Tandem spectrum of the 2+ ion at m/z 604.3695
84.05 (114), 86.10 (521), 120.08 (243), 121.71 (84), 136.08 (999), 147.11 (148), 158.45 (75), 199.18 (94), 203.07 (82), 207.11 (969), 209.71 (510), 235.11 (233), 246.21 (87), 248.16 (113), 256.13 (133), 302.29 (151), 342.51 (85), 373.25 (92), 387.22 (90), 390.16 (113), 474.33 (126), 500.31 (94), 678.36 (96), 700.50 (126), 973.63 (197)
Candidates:
  AYSSVIILLTK	99%
Molecular formula: C57H98N12O16 | Calculated mass: 1206.7224 Da | Error: +1.7 ppm | Cleavages seen: 5 of 10 | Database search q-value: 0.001 | Protein: Alpha-galactosidase (G6F51_003189, A0A9P6YIA8) | Location: 713-723 | Residues the ladder does not order: A1-Y2, S3-V5
Interpreted peaks:
84.05 114 ?
86.10 521 immonium L/I
120.08 243 ?
121.71 84 ?
136.08 999 immonium Y
147.11 148 y1+
158.45 75 ?
199.18 94 ?
203.07 82 ?
207.11 969 a2+
209.71 510 ?
235.11 233 b2+
246.21 87 ?
248.16 113 y2+
256.13 133 ?
302.29 151 ?
342.51 85 ?
373.25 92 ?
387.22 90 int(SSVI)
390.16 113 ?
474.33 126 y4+
500.31 94 ?
678.36 96 ?
700.50 126 y6+
973.63 197 y9+

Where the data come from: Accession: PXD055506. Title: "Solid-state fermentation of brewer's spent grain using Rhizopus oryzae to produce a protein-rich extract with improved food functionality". Organisms in this study: Hordeum vulgare and Rhizopus arrhizus. Proteins extracted in iST PreOmics Lyse buffer with focused ultrasonication, digested with the iST PreOmics kit; LC-MS/MS on a Q Exactive HF. The sample: treatment: solid-state fermentation with Rhizopus oryzae; material: brewer's spent grain. The proteins had been digested by trypsin. The peptide ions were fragmented by HCD; the mass spectrometer was Q Exactive HF.